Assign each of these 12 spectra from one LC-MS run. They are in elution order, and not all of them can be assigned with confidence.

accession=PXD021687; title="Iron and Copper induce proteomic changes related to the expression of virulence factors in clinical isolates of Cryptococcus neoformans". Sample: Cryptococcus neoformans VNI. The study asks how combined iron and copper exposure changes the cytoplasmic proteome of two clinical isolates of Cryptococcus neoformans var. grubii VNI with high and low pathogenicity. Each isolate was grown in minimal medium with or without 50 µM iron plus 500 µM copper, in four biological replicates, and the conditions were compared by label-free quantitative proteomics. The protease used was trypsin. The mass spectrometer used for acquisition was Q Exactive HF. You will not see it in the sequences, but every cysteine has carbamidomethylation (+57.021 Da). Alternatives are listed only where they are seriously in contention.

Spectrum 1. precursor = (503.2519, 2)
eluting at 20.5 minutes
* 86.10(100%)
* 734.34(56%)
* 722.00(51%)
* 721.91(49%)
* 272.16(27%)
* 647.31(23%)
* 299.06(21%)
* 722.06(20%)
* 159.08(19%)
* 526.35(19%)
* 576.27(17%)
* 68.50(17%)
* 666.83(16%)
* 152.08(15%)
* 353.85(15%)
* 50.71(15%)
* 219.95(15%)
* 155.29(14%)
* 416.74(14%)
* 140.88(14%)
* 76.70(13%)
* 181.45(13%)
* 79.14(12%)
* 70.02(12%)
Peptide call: TGLSASANER, very likely, 90%
Fragment annotation: 86.10 (imm. L/I), 159.08 (b2), 272.16 (b3), 576.27 (y5), 647.31 (y6), 734.34 (y7)

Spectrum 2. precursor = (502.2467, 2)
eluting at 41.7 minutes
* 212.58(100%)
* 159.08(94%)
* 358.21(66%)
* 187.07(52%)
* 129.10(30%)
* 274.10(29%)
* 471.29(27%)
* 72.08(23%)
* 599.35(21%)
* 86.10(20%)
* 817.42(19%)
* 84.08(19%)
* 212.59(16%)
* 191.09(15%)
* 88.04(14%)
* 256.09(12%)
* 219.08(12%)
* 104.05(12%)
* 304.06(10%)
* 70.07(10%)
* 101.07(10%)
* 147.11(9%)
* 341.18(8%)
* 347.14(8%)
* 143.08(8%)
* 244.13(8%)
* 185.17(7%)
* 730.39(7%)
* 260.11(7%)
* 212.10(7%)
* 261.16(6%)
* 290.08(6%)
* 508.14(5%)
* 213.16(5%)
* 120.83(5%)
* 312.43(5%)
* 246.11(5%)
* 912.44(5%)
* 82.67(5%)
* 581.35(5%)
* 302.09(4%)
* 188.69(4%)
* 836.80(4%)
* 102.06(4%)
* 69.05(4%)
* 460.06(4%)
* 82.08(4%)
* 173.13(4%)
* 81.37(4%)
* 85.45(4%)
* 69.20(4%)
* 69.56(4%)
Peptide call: DASMQLPNK, near certain, 99%
Fragment annotation: 70.07 (imm. P), 84.08 (imm. K-NH3), 86.10 (imm. L/I), 88.04 (a1), 101.07 (imm. Q), 104.05 (imm. M), 129.10 (y1-H2O), 147.11 (y1), 159.08 (a2), 187.07 (b2), 191.09 (internal-SM-CO), 212.10 (internal-PN), 219.08 (internal-SM), 244.13 (y2-NH3), 246.11 (a3), 256.09 (b3-H2O), 260.11 (internal-MQ), 261.16 (y2), 274.10 (b3), 341.18 (y3-NH3), 347.14 (internal-SMQ), 358.21 (y3), 471.29 (y4), 599.35 (y5), 730.39 (y6), 817.42 (y7)

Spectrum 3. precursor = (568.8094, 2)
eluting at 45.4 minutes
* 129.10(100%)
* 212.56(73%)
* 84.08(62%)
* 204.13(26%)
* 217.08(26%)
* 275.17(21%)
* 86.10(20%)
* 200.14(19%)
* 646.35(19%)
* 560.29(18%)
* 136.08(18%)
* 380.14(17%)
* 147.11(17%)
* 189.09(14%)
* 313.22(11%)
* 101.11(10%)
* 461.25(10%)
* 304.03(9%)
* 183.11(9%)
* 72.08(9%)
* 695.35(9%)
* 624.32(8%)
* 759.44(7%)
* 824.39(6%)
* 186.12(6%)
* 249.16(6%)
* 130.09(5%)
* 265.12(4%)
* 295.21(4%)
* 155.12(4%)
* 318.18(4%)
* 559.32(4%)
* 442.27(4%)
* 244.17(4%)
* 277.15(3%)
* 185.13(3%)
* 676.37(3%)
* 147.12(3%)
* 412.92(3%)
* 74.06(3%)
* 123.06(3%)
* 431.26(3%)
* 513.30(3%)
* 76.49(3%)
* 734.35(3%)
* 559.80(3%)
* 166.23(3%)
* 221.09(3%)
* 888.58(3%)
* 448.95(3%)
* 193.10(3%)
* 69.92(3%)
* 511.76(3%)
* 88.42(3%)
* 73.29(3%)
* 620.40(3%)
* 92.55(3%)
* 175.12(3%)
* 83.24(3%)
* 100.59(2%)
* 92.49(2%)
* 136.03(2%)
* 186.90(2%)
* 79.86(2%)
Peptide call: KAIEAYWAGK, near certain, 99%
Fragment annotation: 84.08 (imm. K-NH3), 86.10 (imm. L/I), 101.11 (a1), 129.10 (y1-H2O), 130.09 (y1-NH3), 136.08 (imm. Y), 147.11 (y1), 183.11 (b2-NH3), 186.12 (y2-H2O), 200.14 (b2), 204.13 (y2), 275.17 (y3), 295.21 (b3-H2O), 313.22 (b3), 442.27 (b4), 461.25 (y4), 513.30 (b5), 559.80 (parent-H2O++), 560.29 (parent-NH3++), 624.32 (y5), 676.37 (b6), 695.35 (y6), 824.39 (y7)
Apparently also in the isolation window: SEYLSQINGK, charge 2, m/z 569.79; its peaks: 217.08 (b2), 318.18 (y3), 380.14 (b3), 431.26 (y4), 646.35 (y6), 759.44 (y7)

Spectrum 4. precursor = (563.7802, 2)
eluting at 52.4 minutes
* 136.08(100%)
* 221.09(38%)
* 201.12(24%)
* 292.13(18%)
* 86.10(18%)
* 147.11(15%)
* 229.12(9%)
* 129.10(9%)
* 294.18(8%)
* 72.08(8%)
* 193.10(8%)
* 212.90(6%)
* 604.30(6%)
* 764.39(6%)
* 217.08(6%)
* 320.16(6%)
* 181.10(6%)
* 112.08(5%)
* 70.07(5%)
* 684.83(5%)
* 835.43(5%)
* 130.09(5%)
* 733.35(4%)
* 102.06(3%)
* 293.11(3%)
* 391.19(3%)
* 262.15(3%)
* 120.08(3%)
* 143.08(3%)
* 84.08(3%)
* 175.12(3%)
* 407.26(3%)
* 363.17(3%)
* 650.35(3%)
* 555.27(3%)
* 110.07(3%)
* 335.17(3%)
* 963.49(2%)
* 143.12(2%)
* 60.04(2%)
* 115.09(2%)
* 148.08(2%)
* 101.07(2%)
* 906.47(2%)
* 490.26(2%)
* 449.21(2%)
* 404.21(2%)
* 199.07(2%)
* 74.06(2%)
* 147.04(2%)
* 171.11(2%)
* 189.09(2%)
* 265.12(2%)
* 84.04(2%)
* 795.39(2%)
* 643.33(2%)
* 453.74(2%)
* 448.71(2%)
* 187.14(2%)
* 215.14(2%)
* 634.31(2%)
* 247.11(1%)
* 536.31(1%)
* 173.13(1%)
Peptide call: YGAANNELFK, near certain, 99%
Fragment annotation: 84.04 (imm. E-H2O), 84.08 (imm. K-NH3), 86.10 (imm. L/I), 102.06 (imm. E), 115.09 (internal-AA-CO), 120.08 (imm. F), 129.10 (y1-H2O), 130.09 (y1-NH3), 136.08 (imm. Y), 143.08 (internal-AA), 147.11 (y1), 193.10 (a2), 221.09 (b2), 292.13 (b3), 294.18 (y2), 335.17 (a4), 363.17 (b4), 407.26 (y3), 453.74 (y8++), 536.31 (y4), 555.27 (parent-NH3++), 650.35 (y5), 764.39 (y6), 835.43 (y7), 906.47 (y8), 963.49 (y9)

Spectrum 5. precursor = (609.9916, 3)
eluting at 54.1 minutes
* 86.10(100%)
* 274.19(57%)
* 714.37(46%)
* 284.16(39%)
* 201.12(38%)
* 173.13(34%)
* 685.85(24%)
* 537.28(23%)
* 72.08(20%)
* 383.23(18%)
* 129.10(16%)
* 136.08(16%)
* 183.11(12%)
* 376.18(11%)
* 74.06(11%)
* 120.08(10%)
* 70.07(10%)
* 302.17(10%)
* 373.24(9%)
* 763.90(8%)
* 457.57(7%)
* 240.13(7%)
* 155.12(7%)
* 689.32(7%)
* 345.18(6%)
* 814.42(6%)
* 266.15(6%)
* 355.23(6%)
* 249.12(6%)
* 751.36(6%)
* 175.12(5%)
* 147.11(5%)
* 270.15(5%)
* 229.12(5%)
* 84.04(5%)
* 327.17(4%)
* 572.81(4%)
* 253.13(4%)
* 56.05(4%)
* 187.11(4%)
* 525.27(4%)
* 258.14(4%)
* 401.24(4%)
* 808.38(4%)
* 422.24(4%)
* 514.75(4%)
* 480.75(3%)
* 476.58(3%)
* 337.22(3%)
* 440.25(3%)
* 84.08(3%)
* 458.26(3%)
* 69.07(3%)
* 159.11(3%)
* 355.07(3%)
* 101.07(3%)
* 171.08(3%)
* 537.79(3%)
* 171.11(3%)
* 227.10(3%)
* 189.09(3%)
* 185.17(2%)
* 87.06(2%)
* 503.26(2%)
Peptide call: ISTVGPEAGAAETVRDVR, very likely, 90%
Fragment annotation: 70.07 (imm. P), 72.08 (imm. V), 74.06 (imm. T), 84.04 (imm. E-H2O), 86.10 (imm. L/I), 171.08 (internal-ST-H2O), 173.13 (a2), 175.12 (y1), 183.11 (b2-H2O), 189.09 (internal-ST), 201.12 (b2), 227.10 (internal-PE), 240.13 (internal-TVG-H2O), 258.14 (internal-TVG), 274.19 (y2), 284.16 (b3-H2O), 302.17 (b3), 345.18 (internal-STVG), 373.24 (a4), 383.23 (b4-H2O), 401.24 (b4), 440.25 (b5-H2O), 458.26 (b5), 537.28 (y10++), 572.81 (y11++), 685.85 (y13++), 714.37 (y14++), 763.90 (y15++), 814.42 (y16++)

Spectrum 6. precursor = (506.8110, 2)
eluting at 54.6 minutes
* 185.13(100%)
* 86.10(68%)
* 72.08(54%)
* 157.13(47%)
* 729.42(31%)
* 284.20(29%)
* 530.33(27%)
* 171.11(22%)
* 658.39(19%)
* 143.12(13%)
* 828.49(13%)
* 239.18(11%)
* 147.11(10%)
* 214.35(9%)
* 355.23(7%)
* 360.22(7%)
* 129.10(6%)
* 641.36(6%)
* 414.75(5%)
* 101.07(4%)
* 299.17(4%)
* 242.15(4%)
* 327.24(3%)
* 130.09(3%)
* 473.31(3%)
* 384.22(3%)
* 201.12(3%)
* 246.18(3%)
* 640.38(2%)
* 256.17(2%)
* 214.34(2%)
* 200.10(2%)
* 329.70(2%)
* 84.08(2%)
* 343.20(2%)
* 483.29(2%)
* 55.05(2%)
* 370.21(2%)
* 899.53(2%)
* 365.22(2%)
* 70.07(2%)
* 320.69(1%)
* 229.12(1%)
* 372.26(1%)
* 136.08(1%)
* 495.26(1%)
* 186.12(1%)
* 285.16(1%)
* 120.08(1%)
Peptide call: LAVAQGLNVK, near certain, 99%
Fragment annotation: 72.08 (imm. V), 84.08 (imm. K-NH3), 86.10 (imm. L/I), 101.07 (imm. Q), 129.10 (y1-H2O), 130.09 (y1-NH3), 143.12 (internal-AV-CO), 147.11 (y1), 157.13 (a2), 171.11 (internal-AV), 185.13 (b2), 200.10 (internal-AQ), 242.15 (internal-AVA), 246.18 (y2), 284.20 (b3), 285.16 (internal-GLN), 299.17 (internal-VAQ), 327.24 (a4), 329.70 (y6++), 343.20 (y3-NH3), 355.23 (b4), 360.22 (y3), 365.22 (y7++), 370.21 (internal-AVAQ), 384.22 (internal-GLNV), 414.75 (y8++), 473.31 (y4), 483.29 (b5), 530.33 (y5), 641.36 (y6-NH3), 658.39 (y6), 729.42 (y7), 828.49 (y8), 899.53 (y9)

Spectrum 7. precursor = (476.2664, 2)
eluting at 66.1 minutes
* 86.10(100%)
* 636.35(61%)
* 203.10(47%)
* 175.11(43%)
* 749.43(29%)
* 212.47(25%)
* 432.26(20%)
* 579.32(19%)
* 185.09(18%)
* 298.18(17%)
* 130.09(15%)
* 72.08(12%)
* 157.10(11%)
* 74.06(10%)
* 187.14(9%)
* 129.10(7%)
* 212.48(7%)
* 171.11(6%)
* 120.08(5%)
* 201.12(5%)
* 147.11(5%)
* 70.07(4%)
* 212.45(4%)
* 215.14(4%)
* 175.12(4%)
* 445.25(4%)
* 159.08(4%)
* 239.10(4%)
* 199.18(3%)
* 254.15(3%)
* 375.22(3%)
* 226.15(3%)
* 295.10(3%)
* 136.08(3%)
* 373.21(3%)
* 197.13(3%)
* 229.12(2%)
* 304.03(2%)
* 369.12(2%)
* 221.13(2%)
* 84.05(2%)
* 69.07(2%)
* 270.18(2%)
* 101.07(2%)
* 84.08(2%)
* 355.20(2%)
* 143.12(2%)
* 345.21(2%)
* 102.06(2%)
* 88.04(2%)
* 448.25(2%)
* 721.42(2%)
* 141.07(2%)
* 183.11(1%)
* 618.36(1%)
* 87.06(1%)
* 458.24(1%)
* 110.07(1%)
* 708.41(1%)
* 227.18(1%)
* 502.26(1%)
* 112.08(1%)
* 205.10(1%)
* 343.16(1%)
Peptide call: TTIGFGSLR, near certain, 99%
Fragment annotation: 74.06 (a1), 86.10 (imm. L/I), 120.08 (imm. F), 143.12 (internal-IG-CO), 171.11 (internal-IG), 175.11 (a2), 175.12 (y1), 183.11 (internal-SL-H2O), 185.09 (b2-H2O), 187.14 (internal-TI-CO), 197.13 (internal-TI-H2O), 201.12 (internal-SL), 203.10 (b2), 205.10 (internal-GF), 215.14 (internal-TI), 298.18 (b3-H2O), 345.21 (a4), 355.20 (b4-H2O), 373.21 (b4), 375.22 (y7++), 432.26 (y4), 502.26 (b5-H2O), 579.32 (y5), 636.35 (y6), 749.43 (y7)

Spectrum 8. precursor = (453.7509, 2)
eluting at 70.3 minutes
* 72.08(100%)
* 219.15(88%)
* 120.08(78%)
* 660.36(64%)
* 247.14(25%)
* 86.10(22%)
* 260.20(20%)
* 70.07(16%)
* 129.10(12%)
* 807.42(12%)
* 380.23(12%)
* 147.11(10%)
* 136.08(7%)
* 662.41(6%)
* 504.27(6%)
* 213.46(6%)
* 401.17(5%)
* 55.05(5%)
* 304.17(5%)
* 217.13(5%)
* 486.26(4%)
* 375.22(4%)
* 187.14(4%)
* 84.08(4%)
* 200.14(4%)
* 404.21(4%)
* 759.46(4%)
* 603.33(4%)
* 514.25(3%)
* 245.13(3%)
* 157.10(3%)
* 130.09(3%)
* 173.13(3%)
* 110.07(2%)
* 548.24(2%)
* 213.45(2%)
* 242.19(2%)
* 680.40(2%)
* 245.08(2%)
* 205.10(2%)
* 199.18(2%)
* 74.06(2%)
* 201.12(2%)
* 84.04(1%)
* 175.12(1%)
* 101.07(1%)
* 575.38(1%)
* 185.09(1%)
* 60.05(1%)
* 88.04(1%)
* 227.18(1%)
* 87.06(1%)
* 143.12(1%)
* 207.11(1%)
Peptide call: VFGVEDLK, near certain, 99%
Fragment annotation: 72.08 (imm. V), 84.04 (imm. E-H2O), 84.08 (imm. K-NH3), 86.10 (imm. L/I), 88.04 (imm. D), 120.08 (imm. F), 129.10 (y1-H2O), 130.09 (y1-NH3), 147.11 (y1), 157.10 (internal-GV), 205.10 (internal-FG), 219.15 (a2), 242.19 (y2-H2O), 245.08 (internal-ED), 247.14 (b2), 260.20 (y2), 304.17 (b3), 375.22 (y3), 401.17 (internal-GVED), 404.21 (y7++), 486.26 (y4-H2O), 504.27 (y4), 603.33 (y5), 660.36 (y6), 807.42 (y7)

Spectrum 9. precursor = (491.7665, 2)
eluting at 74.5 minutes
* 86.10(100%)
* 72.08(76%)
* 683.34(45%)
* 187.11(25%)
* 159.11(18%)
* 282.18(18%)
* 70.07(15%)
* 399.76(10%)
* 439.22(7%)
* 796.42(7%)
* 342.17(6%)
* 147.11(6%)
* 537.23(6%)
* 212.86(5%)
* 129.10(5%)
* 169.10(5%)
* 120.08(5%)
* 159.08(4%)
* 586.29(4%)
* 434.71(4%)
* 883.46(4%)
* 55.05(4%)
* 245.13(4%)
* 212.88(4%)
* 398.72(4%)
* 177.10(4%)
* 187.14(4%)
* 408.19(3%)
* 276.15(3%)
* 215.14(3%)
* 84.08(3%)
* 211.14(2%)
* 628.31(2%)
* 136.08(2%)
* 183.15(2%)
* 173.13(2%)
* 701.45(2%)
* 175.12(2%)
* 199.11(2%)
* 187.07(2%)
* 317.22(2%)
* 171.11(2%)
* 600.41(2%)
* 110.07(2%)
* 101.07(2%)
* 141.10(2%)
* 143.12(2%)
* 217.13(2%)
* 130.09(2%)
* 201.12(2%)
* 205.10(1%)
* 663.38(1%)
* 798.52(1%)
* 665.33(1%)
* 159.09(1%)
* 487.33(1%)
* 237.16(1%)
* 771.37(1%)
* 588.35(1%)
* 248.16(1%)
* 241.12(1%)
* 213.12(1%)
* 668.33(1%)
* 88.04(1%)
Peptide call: VSLPFYEK, near certain, 99%
Fragment annotation: 70.07 (imm. P), 72.08 (imm. V), 84.08 (imm. K-NH3), 86.10 (imm. L/I), 120.08 (imm. F), 129.10 (y1-H2O), 130.09 (y1-NH3), 136.08 (imm. Y), 147.11 (y1), 159.11 (a2), 169.10 (b2-H2O), 173.13 (internal-SL-CO), 183.15 (internal-LP-CO), 187.11 (b2), 201.12 (internal-SL), 211.14 (internal-LP), 217.13 (internal-PF-CO), 245.13 (internal-PF), 276.15 (y2), 282.18 (b3-H2O), 342.17 (y5++), 398.72 (y6++), 408.19 (internal-PFY), 439.22 (y3), 537.23 (internal-PFYE), 586.29 (y4), 665.33 (y5-H2O), 683.34 (y5), 796.42 (y6), 883.46 (y7)

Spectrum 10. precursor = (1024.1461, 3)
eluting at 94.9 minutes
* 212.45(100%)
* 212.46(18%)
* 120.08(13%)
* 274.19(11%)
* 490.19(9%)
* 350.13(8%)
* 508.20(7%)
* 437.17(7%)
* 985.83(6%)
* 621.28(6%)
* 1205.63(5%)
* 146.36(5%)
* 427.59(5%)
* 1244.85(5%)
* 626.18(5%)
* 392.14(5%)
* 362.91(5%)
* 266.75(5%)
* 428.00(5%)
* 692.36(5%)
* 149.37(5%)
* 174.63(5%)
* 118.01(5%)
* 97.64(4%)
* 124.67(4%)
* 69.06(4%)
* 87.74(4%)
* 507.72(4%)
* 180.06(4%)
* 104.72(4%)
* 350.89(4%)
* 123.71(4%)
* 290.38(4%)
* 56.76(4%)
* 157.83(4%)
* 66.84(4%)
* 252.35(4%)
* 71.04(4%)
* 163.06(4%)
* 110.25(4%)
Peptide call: SDFSALENQFGGGSHNVINHLEADQEVR, toss-up, 60%; else something unlisted, toss-up, 40%
Fragment annotation: 120.08 (imm. F), 274.19 (y2), 350.13 (b3), 437.17 (b4), 490.19 (b5-H2O), 508.20 (b5), 621.28 (b6)

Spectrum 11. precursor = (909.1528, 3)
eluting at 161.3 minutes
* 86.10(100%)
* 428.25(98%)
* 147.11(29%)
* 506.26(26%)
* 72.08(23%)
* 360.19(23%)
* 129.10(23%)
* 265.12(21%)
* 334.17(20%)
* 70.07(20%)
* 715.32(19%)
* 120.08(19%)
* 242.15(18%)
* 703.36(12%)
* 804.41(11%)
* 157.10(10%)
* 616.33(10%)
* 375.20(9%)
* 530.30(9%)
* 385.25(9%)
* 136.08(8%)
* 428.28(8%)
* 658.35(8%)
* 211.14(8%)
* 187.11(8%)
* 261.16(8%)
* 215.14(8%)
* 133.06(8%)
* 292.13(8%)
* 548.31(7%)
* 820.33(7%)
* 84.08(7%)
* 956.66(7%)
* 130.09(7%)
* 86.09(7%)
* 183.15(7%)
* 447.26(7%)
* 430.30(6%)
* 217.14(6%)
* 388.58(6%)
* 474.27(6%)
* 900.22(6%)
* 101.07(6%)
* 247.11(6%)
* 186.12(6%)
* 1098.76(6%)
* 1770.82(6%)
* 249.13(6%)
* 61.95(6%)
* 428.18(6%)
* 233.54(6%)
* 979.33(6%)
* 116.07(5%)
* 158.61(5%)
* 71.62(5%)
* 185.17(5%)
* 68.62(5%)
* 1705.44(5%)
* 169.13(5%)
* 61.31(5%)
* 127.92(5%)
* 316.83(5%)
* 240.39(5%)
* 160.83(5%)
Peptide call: SVFLTGATGYIGGTALEAVITSSTPPSK, very likely, 90%
Fragment annotation: 70.07 (imm. P), 72.08 (imm. V), 84.08 (imm. K-NH3), 86.10 (imm. L/I), 120.08 (imm. F), 129.10 (y1-H2O), 130.09 (y1-NH3), 136.08 (imm. Y), 147.11 (y1), 157.10 (y3-H2O++), 187.11 (b2), 215.14 (internal-LT), 261.16 (internal-FL), 334.17 (b3), 428.25 (y4), 447.26 (b4), 530.30 (b5-H2O), 548.31 (b5), 616.33 (y6), 658.35 (b7-H2O), 703.36 (y7), 804.41 (y8)

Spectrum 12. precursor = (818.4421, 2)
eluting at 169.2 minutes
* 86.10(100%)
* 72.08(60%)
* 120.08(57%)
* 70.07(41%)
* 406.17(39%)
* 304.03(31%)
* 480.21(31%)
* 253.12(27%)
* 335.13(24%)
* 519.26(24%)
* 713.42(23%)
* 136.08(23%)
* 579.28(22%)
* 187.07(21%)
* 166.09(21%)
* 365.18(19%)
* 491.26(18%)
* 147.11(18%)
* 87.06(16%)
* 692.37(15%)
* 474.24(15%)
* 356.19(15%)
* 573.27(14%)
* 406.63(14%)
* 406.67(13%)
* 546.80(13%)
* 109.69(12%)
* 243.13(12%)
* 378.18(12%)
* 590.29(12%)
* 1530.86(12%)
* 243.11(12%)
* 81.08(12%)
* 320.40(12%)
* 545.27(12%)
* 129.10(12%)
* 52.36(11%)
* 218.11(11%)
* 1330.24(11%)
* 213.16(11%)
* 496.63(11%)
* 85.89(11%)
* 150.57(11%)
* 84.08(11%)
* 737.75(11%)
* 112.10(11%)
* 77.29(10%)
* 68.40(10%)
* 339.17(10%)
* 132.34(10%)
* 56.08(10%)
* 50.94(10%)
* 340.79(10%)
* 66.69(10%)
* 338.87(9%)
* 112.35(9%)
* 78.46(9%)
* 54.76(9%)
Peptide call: YGNALAIQLIVDAM(ox)K, near certain, 99%
Fragment annotation: 72.08 (imm. V), 84.08 (imm. K-NH3), 86.10 (imm. L/I), 87.06 (imm. N), 129.10 (y1-H2O), 136.08 (imm. Y), 147.11 (y1), 243.11 (internal-GNA), 335.13 (b3), 356.19 (internal-GNAL), 365.18 (y3), 378.18 (a4), 406.17 (b4), 480.21 (y4), 491.26 (a5), 519.26 (b5), 573.27 (b6-NH3), 579.28 (y5), 590.29 (b6), 692.37 (y6)